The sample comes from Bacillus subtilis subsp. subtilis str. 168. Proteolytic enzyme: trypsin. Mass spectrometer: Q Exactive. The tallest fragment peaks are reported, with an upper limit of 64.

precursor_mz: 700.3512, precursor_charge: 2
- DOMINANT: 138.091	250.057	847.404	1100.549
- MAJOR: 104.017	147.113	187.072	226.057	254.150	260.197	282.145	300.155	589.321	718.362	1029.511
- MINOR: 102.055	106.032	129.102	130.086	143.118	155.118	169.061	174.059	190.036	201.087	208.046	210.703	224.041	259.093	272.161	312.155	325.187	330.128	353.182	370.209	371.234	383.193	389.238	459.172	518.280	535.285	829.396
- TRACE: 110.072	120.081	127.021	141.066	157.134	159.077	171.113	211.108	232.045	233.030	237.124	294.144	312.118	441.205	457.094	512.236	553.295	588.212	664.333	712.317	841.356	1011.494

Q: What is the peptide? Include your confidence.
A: EIQDPDLAEEIK [0.99]

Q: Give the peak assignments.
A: 102.055: a(1); 129.102: y(1)-H2O; 130.086: y(1)-NH3; 147.113: y(1); 260.197: y(2); 353.182: b(3)-H2O; 371.234: y(3)-H2O; 389.238: y(3); 518.280: y(4); 589.321: y(5); 1011.494: y(9)-H2O; 1029.511: y(9)

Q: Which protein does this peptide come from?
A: Flagellar motor switch protein FliG (fliG, P23448), residues 224 to 235.

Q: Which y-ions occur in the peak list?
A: y1, y2, y3, y4, y5 and y9.

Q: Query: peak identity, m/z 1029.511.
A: The signal at m/z 1029.511 corresponds to y(9), namely the last 9 residues (DPDLAEEIK), charge 1+.